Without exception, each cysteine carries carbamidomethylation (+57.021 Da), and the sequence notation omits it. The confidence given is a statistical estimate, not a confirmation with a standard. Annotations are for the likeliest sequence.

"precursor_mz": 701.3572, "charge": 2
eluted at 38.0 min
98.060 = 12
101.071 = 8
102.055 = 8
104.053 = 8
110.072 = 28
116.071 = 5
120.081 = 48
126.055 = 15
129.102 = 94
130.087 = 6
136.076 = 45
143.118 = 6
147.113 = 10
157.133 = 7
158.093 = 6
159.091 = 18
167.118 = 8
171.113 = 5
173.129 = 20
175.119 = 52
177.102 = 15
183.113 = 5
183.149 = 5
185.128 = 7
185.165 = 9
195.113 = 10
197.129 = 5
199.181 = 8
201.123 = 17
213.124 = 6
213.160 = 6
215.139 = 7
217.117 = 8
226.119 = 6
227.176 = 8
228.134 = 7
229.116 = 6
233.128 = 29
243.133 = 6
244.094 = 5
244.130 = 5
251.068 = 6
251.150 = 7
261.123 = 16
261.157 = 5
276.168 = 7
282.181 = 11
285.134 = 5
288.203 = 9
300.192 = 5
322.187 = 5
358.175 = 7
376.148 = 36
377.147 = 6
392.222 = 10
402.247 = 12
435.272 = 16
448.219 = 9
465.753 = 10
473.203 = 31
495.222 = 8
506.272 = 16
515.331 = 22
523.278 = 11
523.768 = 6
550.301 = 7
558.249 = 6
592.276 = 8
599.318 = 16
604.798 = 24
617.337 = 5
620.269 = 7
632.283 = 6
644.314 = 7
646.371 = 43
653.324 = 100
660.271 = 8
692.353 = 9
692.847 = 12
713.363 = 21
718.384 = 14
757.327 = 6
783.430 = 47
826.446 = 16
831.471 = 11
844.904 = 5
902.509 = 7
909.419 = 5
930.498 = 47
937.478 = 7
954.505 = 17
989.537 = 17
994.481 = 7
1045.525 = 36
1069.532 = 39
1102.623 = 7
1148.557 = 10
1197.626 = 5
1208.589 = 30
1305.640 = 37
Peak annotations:
mz,ion
175.119,y1
120.081,F immonium
136.076,Y immonium
1069.532,y8
713.363,y5
954.505,y7
826.446,y6
435.272,y3
599.318,y9²⁺
177.102,a2
692.847,precursor-NH3²⁺
692.353,precursor-H2O²⁺
448.219,b4
101.071,Q immonium
937.478,y7-NH3
550.301,y4
158.093,y1-NH3
1197.626,y9
322.187,y2
Proposed peptide: GFKDQIYDIFR, probability 0.90
Mods: none
Molecular formula: C66H96N16O18
Calculated monoisotopic mass: 1400.7089 Da
From protein: RNA helicase (pdam_00023652, A0A3M6TQ04)

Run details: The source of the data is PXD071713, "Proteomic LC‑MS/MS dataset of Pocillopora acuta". Species sampled: Pocillopora acuta. Sample conditions: material: whole larvae (pool of 10); time: stage 4 settler. The proteins underwent trypsin digestion. The peptide ions were fragmented by HCD; the mass spectrometer was Q Exactive HF.